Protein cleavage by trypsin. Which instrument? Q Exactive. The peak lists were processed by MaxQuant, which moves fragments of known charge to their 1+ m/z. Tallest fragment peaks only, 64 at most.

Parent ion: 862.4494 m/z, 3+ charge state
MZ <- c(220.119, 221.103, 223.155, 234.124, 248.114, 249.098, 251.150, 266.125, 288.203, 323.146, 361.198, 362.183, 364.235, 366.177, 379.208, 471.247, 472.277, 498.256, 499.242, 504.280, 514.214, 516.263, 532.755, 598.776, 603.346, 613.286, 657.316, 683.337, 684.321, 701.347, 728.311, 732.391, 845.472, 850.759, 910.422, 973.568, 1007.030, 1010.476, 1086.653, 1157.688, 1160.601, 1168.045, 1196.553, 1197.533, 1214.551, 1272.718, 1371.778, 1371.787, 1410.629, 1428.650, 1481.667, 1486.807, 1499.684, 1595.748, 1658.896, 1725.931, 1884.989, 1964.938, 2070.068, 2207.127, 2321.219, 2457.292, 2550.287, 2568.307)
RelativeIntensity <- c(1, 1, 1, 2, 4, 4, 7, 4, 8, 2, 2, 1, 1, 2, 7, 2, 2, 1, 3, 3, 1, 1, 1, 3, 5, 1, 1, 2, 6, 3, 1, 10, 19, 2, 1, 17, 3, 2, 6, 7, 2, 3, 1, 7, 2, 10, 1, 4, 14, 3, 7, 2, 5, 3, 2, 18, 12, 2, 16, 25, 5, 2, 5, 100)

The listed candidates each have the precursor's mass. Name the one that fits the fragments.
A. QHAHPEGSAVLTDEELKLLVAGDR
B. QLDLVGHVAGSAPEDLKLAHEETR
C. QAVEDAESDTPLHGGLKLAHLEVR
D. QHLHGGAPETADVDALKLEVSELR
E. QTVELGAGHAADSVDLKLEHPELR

QHLHGGAPETADVDALKLEVSELR, listed as D. For the b and y ions, the match counts are 3 for A, 1 for B, 1 for C, 26 for D and 2 for E.

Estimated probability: 99%
Annotation: y_2+ at 288.203, y_4+ at 504.280, y_5+ at 603.346, y_6+ at 732.391, y_7+ at 845.472, y_8+ at 973.568, y_9+ at 1086.653, y_10+ at 1157.688, y_11+ at 1272.718, y_12+ at 1371.787, y_13+ at 1486.807, y_15+ at 1658.896, y_17+ at 1884.989, y_19++ at 1007.030, y_20+ at 2070.068, y_21+ at 2207.127, y_22++ at 1160.601, y_23+ at 2457.292, b_2+ at 266.125, b_3+ at 379.208, b_4+ at 516.263, b_7+ at 701.347, b_12+ at 1214.551, b_13++ at 657.316, b_14+ at 1428.650, b_15+ at 1499.684, b_2-H2O+ at 248.114, b_2-NH3+ at 249.098, b_3-H2O+ at 361.198, b_3-NH3+ at 362.183, b_4-H2O+ at 498.256, b_4-NH3+ at 499.242, b_6-NH3+ at 613.286, b_7-H2O+ at 683.337, b_7-NH3+ at 684.321, b_9-NH3+ at 910.422, b_10-H2O+ at 1010.476, b_12-H2O+ at 1196.553, b_12-NH3+ at 1197.533, b_12-H2O++ at 598.776, b_14-H2O+ at 1410.629, b_15-H2O+ at 1481.667, b_16-NH3+ at 1595.748, int(HL-CO) at 223.155, int(HL) at 251.150, int(HGGA) at 323.146, int(PETAD) at 514.214